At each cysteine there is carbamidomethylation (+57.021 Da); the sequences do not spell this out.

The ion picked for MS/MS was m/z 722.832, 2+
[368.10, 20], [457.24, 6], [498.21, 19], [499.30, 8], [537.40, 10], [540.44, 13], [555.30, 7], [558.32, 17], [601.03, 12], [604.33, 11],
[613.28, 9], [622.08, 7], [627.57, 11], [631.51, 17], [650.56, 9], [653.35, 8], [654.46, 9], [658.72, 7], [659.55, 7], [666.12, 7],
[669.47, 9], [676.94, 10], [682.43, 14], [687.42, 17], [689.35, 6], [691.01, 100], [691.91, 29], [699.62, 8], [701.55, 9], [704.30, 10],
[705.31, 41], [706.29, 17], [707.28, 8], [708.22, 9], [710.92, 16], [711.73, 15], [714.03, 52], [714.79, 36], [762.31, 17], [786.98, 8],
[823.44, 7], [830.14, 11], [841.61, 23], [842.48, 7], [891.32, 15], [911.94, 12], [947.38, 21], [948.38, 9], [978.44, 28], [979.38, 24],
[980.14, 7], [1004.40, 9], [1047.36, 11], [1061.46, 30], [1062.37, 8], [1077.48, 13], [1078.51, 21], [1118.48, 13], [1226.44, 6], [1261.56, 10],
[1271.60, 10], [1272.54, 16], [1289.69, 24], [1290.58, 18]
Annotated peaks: 498.21 y5, 613.28 y6 +D, 978.44 y9 +HID, 1077.48 y10 +V, 368.10 b3 +M[+15.9949]GY, 604.33 b5 +VH, 947.38 b8 +IDD, 1289.69 b12, 823.44 y8-H2O, 1271.60 b12-H2O, 689.35 a6, 1261.56 a12, 714.03 prec-H2O^2, 499.30 y5 M+1, 948.38 b8 M+1, 1290.58 b12 M+1
Assignment: M[+15.9949]GYVHIDDVATAH (high, 99%)
PTMs: oxidation on M1 | Share of listed intensity explained: 27% | Bonds covered: 6 of 12 | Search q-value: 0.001 | Species: Ceratopteris richardii | Precursor neutral mass: 1443.649 Da | Cleavage: one end was not made by the enzyme

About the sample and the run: The biological source of the sample is Ceratopteris richardii. Cleaved with trypsin. The experiment used Orbitrap Fusion as its mass spectrometer. Fragment m/z values are accurate only to about 0.5.